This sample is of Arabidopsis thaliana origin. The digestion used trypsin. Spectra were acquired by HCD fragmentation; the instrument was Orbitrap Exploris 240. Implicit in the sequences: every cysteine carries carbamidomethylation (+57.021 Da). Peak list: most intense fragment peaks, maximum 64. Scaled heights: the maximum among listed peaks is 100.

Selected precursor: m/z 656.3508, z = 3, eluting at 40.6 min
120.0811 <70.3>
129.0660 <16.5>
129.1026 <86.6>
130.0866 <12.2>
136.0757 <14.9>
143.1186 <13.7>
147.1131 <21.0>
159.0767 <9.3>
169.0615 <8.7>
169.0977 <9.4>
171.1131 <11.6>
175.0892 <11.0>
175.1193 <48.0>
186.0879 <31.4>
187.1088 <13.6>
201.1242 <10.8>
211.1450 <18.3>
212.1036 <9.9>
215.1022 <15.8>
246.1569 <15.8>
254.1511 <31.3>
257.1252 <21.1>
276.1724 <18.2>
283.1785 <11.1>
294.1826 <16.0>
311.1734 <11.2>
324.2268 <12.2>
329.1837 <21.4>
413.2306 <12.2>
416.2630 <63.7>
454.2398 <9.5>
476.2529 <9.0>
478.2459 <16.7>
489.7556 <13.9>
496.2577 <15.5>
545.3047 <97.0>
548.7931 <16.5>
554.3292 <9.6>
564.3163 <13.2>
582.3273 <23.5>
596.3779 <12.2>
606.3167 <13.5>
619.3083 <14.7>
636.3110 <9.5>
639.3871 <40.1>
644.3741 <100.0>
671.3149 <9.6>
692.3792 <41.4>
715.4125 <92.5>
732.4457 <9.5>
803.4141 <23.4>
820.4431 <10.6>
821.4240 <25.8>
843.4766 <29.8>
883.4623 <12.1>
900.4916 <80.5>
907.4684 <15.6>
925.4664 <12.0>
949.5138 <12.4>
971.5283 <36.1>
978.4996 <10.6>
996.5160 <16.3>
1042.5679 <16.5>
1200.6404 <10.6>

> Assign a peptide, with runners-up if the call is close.
ASIGPGVGQGTAAGQAVEGIAR
ID confidence: 99%

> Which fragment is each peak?
175.12,y1
246.16,y2
416.26,y4
545.30,y5
644.37,y6
715.41,y7
843.48,y8
900.49,y9
971.53,y10
1042.57,y11
1200.64,y13
159.08,b2
329.18,b4
582.33,b7
925.47,b11
996.52,b12
413.23,y8-H2O++
883.46,y9-NH3
254.15,b3-H2O
311.17,b4-H2O
564.32,b7-H2O
907.47,b11-H2O
978.50,b12-H2O
554.33,a7
129.07,internal AG
143.12,internal IG-CO
171.11,internal IG
186.09,internal GQ
201.12,internal SI
212.10,internal GPG
257.13,internal AGQ

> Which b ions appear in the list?
b2, b4, b7, b11 and b12.

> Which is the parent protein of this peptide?
ATP synthase subunit c, chloroplastic (atpH, P56760), residues 20 to 41; it is shared, with other genes numbering 1.

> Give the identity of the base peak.
Peak at m/z 644.3741, assigned y6: the last 6 residues (VEGIAR), charge 1+.

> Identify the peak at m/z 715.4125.
Assignment for m/z 715.4125: y7, i.e. the last 7 residues (AVEGIAR), charge 1+.